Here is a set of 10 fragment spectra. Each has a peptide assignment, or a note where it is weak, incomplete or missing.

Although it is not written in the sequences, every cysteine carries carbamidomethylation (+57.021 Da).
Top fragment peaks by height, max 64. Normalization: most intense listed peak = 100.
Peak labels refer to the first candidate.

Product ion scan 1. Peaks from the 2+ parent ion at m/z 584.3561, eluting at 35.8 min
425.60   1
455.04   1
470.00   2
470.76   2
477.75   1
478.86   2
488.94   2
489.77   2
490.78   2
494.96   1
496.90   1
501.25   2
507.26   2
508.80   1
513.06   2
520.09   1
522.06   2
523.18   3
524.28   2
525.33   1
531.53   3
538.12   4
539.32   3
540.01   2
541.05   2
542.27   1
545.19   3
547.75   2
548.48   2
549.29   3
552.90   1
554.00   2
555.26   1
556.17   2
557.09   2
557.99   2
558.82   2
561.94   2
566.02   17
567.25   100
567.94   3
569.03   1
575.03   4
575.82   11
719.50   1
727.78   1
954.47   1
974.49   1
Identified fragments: no assignments
Ranked matches: unknown

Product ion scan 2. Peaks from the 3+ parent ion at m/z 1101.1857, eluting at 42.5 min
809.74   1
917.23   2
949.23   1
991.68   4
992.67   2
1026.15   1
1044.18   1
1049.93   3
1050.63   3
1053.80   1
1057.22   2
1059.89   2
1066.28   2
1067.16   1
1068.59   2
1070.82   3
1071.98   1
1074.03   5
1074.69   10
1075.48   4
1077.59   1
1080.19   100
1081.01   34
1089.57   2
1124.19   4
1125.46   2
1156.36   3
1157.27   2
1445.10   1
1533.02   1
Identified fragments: 991.68 y8, 1156.36 b19(2+), 992.67 y8 isotope
Ranked matches:
1. VGTRCCTKPESERM(ox)PCTEDYLSLILNR (60%)

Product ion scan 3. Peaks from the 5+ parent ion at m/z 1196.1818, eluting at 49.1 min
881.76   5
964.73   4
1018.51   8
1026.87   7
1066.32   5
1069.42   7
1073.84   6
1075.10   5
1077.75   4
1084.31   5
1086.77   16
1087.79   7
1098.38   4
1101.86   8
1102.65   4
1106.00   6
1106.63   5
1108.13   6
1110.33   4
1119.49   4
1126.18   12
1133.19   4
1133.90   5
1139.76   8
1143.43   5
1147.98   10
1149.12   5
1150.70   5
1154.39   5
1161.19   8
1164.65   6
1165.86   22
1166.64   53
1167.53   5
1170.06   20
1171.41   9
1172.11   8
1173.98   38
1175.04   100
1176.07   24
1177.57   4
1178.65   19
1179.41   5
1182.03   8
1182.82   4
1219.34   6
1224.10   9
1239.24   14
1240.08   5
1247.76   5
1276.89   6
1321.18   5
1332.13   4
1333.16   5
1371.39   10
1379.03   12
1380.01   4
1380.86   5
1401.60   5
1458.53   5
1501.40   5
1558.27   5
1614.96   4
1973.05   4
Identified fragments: no assignments
Ranked matches: no reliable match

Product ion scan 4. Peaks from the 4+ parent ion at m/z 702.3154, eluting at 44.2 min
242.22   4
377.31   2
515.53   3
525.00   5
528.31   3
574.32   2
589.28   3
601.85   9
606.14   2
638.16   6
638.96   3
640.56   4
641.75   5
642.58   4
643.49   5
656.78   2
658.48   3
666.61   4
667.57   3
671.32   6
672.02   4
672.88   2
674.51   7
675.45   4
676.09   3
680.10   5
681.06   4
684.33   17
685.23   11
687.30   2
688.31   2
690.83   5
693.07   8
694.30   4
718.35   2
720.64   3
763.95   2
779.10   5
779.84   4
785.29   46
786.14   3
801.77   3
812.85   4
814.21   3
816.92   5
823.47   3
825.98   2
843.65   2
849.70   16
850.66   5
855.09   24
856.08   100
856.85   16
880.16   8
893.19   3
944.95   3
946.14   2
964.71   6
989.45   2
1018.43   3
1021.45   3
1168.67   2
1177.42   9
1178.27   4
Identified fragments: no assignments
Ranked matches: unknown

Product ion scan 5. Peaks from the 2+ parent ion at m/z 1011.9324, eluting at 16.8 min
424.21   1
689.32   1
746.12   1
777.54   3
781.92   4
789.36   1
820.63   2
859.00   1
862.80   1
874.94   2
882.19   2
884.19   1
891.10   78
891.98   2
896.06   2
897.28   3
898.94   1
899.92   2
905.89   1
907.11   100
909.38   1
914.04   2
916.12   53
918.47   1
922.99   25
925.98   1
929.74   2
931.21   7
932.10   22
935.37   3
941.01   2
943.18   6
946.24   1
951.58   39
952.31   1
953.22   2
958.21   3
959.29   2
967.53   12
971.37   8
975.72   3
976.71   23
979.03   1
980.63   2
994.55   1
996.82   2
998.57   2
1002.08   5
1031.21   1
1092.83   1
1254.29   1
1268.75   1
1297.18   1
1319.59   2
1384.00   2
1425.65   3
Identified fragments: no assignments
Ranked matches: not identified

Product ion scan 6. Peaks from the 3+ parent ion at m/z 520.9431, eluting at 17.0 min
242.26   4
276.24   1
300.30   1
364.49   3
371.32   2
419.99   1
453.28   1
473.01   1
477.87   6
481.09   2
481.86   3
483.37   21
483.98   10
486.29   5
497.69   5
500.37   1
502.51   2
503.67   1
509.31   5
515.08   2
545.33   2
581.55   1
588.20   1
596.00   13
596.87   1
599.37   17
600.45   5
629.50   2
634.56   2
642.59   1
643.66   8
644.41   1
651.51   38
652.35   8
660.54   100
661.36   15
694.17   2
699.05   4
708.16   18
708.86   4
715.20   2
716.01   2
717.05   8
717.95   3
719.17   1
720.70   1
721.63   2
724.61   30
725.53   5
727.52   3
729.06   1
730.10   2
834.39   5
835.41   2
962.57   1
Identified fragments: no assignments
Ranked matches: no confident match

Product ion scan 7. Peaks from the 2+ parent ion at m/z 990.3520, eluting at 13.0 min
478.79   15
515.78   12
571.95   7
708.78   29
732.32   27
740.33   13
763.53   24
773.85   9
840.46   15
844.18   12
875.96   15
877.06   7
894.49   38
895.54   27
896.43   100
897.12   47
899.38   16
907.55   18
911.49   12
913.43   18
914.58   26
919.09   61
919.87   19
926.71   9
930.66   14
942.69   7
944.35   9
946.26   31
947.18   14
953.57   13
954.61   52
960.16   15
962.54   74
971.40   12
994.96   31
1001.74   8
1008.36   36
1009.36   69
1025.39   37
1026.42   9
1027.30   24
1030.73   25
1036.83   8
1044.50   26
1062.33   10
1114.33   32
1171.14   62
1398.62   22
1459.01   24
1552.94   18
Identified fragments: no assignments
Ranked matches: unknown

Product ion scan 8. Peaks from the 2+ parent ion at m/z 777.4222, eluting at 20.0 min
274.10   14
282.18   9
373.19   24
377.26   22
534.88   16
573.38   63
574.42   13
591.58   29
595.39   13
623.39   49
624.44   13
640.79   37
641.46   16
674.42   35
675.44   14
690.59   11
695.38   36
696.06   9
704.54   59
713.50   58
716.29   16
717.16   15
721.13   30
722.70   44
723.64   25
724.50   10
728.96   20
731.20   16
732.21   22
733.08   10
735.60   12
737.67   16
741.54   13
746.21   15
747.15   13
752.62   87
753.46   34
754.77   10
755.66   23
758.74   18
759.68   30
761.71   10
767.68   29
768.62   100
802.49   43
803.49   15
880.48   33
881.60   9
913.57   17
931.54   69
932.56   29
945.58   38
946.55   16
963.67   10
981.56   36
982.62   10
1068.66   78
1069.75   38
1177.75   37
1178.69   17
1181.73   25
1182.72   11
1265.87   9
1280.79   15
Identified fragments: no assignments
Ranked matches: not identified

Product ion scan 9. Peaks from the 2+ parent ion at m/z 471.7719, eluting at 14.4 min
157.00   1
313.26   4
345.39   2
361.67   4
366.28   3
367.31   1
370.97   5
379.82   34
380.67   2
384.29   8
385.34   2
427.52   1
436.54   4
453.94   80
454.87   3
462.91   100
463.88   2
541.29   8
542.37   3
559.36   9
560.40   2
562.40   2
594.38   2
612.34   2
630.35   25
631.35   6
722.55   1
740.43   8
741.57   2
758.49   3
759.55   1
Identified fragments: 559.36 y7, 630.35 y8, 313.26 b2, 384.29 b3, 366.28 b3-H2O, 740.43 a9, 541.29 y7-H2O or a6, 462.91 precursor-H2O(2+), 385.34 b3 isotope, 560.40 y7 isotope, 631.35 y8 isotope
Ranked matches:
1. RRAAGGAGAR (30%)

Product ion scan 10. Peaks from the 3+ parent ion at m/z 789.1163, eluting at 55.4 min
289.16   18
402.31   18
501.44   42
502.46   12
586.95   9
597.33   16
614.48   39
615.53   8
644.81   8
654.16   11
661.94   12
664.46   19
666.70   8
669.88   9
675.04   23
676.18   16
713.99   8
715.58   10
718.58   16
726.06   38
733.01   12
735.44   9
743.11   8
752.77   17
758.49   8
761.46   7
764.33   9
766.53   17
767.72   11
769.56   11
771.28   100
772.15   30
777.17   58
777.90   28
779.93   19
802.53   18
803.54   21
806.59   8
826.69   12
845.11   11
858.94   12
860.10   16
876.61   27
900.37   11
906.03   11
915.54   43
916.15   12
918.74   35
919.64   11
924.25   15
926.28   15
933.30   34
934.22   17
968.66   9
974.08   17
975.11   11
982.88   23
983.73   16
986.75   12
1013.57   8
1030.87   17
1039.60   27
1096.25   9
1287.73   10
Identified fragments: no assignments
Ranked matches: none found

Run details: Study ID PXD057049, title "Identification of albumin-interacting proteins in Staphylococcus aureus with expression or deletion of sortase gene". The biological source of the sample is Staphylococcus aureus. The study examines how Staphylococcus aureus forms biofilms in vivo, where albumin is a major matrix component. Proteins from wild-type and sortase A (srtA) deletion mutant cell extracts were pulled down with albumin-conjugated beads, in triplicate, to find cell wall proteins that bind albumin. Conditions of this sample: genotype: wild type; treatment: albumin bait; extract: albumin pull-down. Enzyme used for proteolysis: trypsin. MS2 spectra: CID, acquired on LTQ Orbitrap Elite. Fragment masses are of low resolution, good to about 0.5 m/z.